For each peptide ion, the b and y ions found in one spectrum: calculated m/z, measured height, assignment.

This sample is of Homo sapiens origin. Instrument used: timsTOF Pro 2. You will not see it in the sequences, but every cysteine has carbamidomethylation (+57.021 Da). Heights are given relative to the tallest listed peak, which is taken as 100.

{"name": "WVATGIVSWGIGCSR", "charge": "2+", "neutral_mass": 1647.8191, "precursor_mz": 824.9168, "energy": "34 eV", "ions": [[286.155,100,"b2"],[357.192,38,"b3"],[422.182,65,"y3"],[458.240,64,"b4"],[479.203,90,"y4"],[515.261,71,"b5"],[628.345,79,"b6"],[649.309,100,"y6"],[727.414,56,"b7"],[814.446,48,"b8"],[835.388,21,"y7"],[922.420,66,"y8"],[1000.525,79,"b9"],[1021.488,81,"y9"],[1057.547,41,"b10"],[1134.572,25,"y10"],[1191.594,65,"y11"],[1292.642,39,"y12"],[1363.679,44,"y13"]]}

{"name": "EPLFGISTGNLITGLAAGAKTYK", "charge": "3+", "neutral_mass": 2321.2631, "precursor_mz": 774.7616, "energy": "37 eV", "ions": [[411.224,17,"y3"],[487.255,44,"b4"],[544.277,20,"b5"],[597.348,63,"y12²⁺"],[657.361,12,"b6"],[667.377,44,"y6"],[710.912,52,"y14²⁺"],[738.414,100,"y7"],[739.422,50,"y15²⁺"],[744.393,5,"b7"],[789.946,56,"y16²⁺"],[809.452,49,"y8"],[833.462,10,"y17²⁺"],[845.440,10,"b8"],[890.004,45,"y18²⁺"],[902.462,51,"b9"],[918.515,39,"y19²⁺"],[922.536,22,"y9"],[979.557,7,"y10"],[992.049,33,"y20²⁺"],[1007.054,27,"b21²⁺"],[1016.505,48,"b10"],[1048.591,40,"y21²⁺"],[1080.605,50,"y11"],[1129.589,46,"b11"],[1193.689,15,"y12"],[1242.673,33,"b12"],[1343.721,34,"b13"]]}

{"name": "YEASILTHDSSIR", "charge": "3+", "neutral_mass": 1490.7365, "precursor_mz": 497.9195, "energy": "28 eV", "ions": [[293.113,40,"b2"],[357.680,58,"y6²⁺"],[408.204,61,"y7²⁺"],[462.267,59,"y4"],[464.746,92,"y8²⁺"],[521.288,49,"y9²⁺"],[564.804,55,"y10²⁺"],[577.294,100,"y5"],[600.323,59,"y11²⁺"],[664.844,57,"y12²⁺"],[714.353,44,"y6"],[778.398,39,"b7"],[815.401,55,"y7"],[928.485,30,"y8"],[1041.569,25,"y9"],[1128.601,11,"y10"]]}

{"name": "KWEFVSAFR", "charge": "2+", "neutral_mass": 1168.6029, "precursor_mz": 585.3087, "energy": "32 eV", "ions": [[315.182,44,"b2"],[444.224,36,"b3"],[480.257,30,"y4"],[579.325,32,"y5"],[591.293,36,"b4"],[690.361,25,"b5"],[726.393,75,"y6"],[848.430,12,"b7"],[855.436,100,"y7"],[1041.515,39,"y8"]]}

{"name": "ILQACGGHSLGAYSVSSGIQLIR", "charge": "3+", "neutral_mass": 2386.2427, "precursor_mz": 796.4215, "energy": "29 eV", "ions": [[529.346,60,"y4"],[583.293,91,"b12²⁺"],[699.451,82,"y6"],[700.345,94,"b7"],[708.340,52,"b14²⁺"],[786.483,19,"y7"],[801.391,100,"b16²⁺"],[873.515,63,"y8"],[972.584,58,"y9"],[1050.531,78,"b21²⁺"],[1107.073,78,"b22²⁺"],[1165.578,27,"b12"]]}

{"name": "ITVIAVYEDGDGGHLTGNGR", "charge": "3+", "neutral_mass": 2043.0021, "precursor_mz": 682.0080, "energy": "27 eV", "ions": [[215.139,23,"b2"],[314.207,30,"b3"],[346.183,33,"y3"],[403.205,24,"y4"],[427.292,28,"b4"],[498.329,21,"b5"],[520.747,44,"y11²⁺"],[578.260,19,"y12²⁺"],[597.397,13,"b6"],[642.782,47,"y13²⁺"],[724.313,80,"y14²⁺"],[760.460,26,"b7"],[773.848,84,"y15²⁺"],[809.366,100,"y16²⁺"],[865.908,29,"y17²⁺"],[915.442,13,"y18²⁺"],[965.966,42,"y19²⁺"],[1040.487,20,"y11"]]}

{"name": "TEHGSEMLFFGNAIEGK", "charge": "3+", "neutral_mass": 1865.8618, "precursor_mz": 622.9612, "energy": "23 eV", "ions": [[386.650,58,"b7²⁺"],[491.753,100,"y9²⁺"],[516.726,47,"b9²⁺"],[618.771,44,"b11²⁺"],[631.341,24,"y6"],[641.253,11,"b6"],[675.793,52,"b12²⁺"],[688.362,40,"y7"],[711.311,41,"b13²⁺"],[772.293,63,"b7"],[832.375,52,"b15²⁺"],[835.431,85,"y8"],[885.377,46,"b8"],[982.499,19,"y9"],[1032.446,49,"b9"],[1179.514,30,"b10"]]}

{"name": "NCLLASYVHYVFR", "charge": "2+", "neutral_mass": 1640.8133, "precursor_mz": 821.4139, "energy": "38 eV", "ions": [[275.081,36,"b2"],[388.165,100,"b3"],[501.249,35,"b4"],[572.286,46,"b5"],[584.319,40,"y4"],[721.378,47,"y5"],[820.446,17,"y6"],[822.381,30,"b7"],[921.450,16,"b8"],[983.510,14,"y7"],[1058.509,11,"b9"],[1070.542,34,"y8"],[1141.579,29,"y9"],[1254.663,16,"y10"],[1367.747,17,"y11"]]}

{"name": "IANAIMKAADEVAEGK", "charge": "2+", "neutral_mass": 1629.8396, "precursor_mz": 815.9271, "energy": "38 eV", "ions": [[204.134,92,"y2"],[299.171,95,"b3"],[370.208,58,"b4"],[404.214,70,"y4"],[483.293,78,"b5"],[614.333,67,"b6"],[632.325,100,"y6"],[747.352,70,"y7"],[813.465,82,"b8"],[818.389,80,"y8"],[884.502,79,"b9"],[889.426,65,"y9"],[999.529,48,"b10"],[1017.521,98,"y10"],[1128.572,50,"b11"],[1148.562,59,"y11"],[1227.640,63,"b12"],[1332.683,63,"y13"]]}

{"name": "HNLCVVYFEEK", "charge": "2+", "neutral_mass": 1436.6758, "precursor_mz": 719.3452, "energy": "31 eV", "ions": [[252.109,67,"b2"],[365.193,100,"b3"],[552.266,90,"y4"],[723.361,78,"b6"],[814.398,5,"y6"],[886.424,48,"b7"],[1073.497,58,"y8"],[1162.535,48,"b9"],[1186.581,30,"y9"],[1300.624,78,"y10"]]}

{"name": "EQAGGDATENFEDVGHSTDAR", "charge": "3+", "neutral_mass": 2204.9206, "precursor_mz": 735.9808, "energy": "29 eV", "ions": [[246.156,17,"y2"],[258.108,21,"b2"],[329.146,17,"b3"],[386.167,18,"b4"],[443.188,7,"b5"],[479.223,39,"y9²⁺"],[543.744,17,"y10²⁺"],[549.263,24,"y5"],[558.215,10,"b6"],[617.278,25,"y11²⁺"],[674.300,20,"y12²⁺"],[686.322,24,"y6"],[730.300,40,"b8"],[738.821,23,"y13²⁺"],[743.343,16,"y7"],[789.345,40,"y14²⁺"],[824.864,25,"y15²⁺"],[842.411,13,"y8"],[882.377,17,"y16²⁺"],[910.888,41,"y17²⁺"],[939.398,100,"y18²⁺"],[957.438,13,"y9"],[974.917,36,"y19²⁺"],[1476.635,9,"y13"]]}

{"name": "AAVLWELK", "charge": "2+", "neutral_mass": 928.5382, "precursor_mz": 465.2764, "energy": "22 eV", "ions": [[242.150,27,"b3"],[260.197,34,"y2"],[389.239,16,"y3"],[541.313,51,"b5"],[575.319,62,"y4"],[670.356,22,"b6"],[688.403,100,"y5"],[783.440,23,"b7"],[787.471,47,"y6"],[858.508,35,"y7"]]}

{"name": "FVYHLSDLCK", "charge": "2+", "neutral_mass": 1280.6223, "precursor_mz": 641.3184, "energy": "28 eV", "ions": [[247.144,61,"b2"],[410.207,89,"b3"],[420.228,100,"y3"],[547.266,50,"b4"],[622.286,58,"y5"],[660.350,52,"b5"],[735.371,40,"y6"],[862.409,63,"b7"],[872.429,15,"y7"],[975.493,46,"b8"]]}